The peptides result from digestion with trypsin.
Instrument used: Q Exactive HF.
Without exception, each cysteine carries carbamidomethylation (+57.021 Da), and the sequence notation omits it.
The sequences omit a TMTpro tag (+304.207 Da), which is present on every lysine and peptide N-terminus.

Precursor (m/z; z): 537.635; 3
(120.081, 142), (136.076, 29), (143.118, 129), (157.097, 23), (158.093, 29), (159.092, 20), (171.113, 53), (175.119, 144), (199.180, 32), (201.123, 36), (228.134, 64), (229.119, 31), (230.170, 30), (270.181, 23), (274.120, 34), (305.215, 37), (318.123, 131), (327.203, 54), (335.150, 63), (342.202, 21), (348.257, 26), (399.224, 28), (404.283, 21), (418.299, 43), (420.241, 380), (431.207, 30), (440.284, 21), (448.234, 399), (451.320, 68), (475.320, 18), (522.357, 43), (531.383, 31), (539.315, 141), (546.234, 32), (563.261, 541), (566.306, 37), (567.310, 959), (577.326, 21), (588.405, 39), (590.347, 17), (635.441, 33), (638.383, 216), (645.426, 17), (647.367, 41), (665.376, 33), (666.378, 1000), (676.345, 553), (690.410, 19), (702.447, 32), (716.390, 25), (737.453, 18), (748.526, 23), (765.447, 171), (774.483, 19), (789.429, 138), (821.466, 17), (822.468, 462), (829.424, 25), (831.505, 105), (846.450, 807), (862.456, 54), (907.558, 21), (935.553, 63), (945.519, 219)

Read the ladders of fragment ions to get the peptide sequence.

Neutral precursor mass: 1609.883 Da, from m/z 537.635 at charge 3+.

y ladder from the C-terminus, baseline water + proton = 19.018:
y1 175.119: +156.101 = R
y2 335.150: +160.031 = C(+57.02)
y3 448.234: +113.084 = L/I
y4 563.261: +115.027 = D
y5 676.345: +113.084 = L/I
y6 789.429: +113.084 = L/I
y7 846.450: +57.021 = G
y8 945.519: +99.069 = V
Last y ion to MH+: 665.37 = a gap that this step does not resolve

Reading from the N-terminal end, the b series starts at a proton (1.007):
b1 420.241: +419.234 = D with the terminal +304.21
b2 567.310: +147.069 = F
b3 666.378: +99.068 = V
b4 765.447: +99.069 = V
b5 822.468: +57.021 = G
b6 935.553: +113.085 = L/I

Peptide: DFVVGLLDLCR | calculated mass: 1609.882 Da. Note that the steps do not separate L from I.

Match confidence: almost certain, 99%
Labelled peaks: 175.119 y1, 335.150 y2, 448.234 y3, 563.261 y4, 676.345 y5, 789.429 y6, 846.450 y7, 945.519 y8, 420.241 b1, 567.310 b2, 666.378 b3, 765.447 b4, 822.468 b5, 935.553 b6, 158.093 y1-NH3, 318.123 y2-NH3, 431.207 y3-NH3, 546.234 y4-NH3, 829.424 y7-NH3, 539.315 a2, 638.383 a3, 737.453 a4, 907.558 a6, 143.118 int(GL-CO), 157.097 int(VG), 171.113 int(GL), 201.123 int(LD-CO), 229.119 int(LD), 270.181 int(VGL), 274.120 int(LC), 342.202 int(LLD), 399.224 int(GLLD), 120.081 imm F, 305.215 whole tag